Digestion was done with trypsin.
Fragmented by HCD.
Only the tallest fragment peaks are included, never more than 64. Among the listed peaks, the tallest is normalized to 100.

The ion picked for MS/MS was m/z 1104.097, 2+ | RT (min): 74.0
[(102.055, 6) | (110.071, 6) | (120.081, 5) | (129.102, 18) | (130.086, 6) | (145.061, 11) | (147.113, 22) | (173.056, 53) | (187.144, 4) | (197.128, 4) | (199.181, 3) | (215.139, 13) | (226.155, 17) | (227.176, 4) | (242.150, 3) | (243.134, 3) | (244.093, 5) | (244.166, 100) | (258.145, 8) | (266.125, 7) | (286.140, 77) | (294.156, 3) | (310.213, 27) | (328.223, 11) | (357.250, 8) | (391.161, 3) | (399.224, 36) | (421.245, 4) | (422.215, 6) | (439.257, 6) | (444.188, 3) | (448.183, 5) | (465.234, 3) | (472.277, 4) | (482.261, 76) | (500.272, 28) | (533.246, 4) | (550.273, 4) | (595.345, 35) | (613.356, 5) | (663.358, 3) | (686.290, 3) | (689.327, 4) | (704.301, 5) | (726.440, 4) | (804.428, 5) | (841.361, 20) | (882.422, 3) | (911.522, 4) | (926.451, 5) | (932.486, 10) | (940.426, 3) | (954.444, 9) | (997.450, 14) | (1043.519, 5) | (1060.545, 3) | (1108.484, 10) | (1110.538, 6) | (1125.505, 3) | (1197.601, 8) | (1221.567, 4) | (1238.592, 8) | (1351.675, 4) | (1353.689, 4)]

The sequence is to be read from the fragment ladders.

The uncharged mass of the precursor at m/z 1104.097 (2+) is 2206.179 Da.

y ladder, starting at 19.018 for water plus a proton, read from the C-terminus:
y1 147.113: +128.095 = K
y2 244.166: +97.053 = P
y3 357.250: +113.084 = L/I
y4 472.277: +115.027 = D
y 804.428: +332.151 = a gap (residues unknown)
y 932.486: +128.058 = tentatively Q, or A + G, order unknown
y 1060.545: +128.059 = Q
y 1197.601: +137.056 = H
y 1353.689: +156.088 = tentatively R, or G + V, order unknown
Remainder from the last y ion to MH+: 853.50 = a gap (residues unknown)

The b series is read from the N-terminus and starts from a proton (1.007):
b 173.056: +172.049 = tentatively D + G, order unknown
b 286.140: +113.084 = L/I
b 399.224: +113.084 = L/I
b 500.272: +101.048 = T
b 613.356: +113.084 = L/I
b 726.440: +113.084 = L/I
b 911.522: +185.082 = tentatively A + N, or G + Q, order unknown

Joining the ladders at b 726.440 and y 1353.689: 128.06 = Q
Joining the ladders at b 911.522 and y 1353.689: 57.02 = G
Joining the ladders at b 911.522 and y 1197.601: 99.07 = V

Reading, N- to C-terminus: [172.049]LLTLLQGVHQ[128.058][332.151]DLPK (unresolved stretches are given as masses). L stands for leucine or isoleucine, which have the same mass.

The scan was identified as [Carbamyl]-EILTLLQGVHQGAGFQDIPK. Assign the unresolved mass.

The gap of 172.049 is [Carbamyl]-E, calculated 172.048.
The gap of 128.058 is GA, calculated 128.059.
The gap of 332.151 is GFQ, calculated 332.148.
Calculated mass 2206.175 Da; observed 2206.179 Da.

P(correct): 0.99
Peaks accounted for: imm. E (102.055), imm. H (110.071), imm. F (120.081), y1-H2O (129.102), y1-NH3 (130.086), a1 (145.061), y1 (147.113), b1 (173.056), internal LT-CO (187.144), internal LT-H2O (197.128), internal IL-CO (199.181), internal LT (215.139), y2-H2O (226.155), internal IL (227.176), internal LQ (242.150), internal QD (244.093), y2 (244.166), a2 (258.145), internal HQ (266.125), b2 (286.140), internal GVH (294.156), internal ILT-H2O (310.213), internal ILT (328.223), y3 (357.250), internal FQD (391.161), b3 (399.224), internal QGVH (422.215), internal GFQD (448.183), y4 (472.277), b4-H2O (482.261), b4 (500.272), b5-H2O (595.345), b5 (613.356), b6 (726.440), y7 (804.428), b8 (911.522), y9 (932.486), y10-NH3 (1043.519), y10 (1060.545), y11 (1197.601), y13 (1353.689)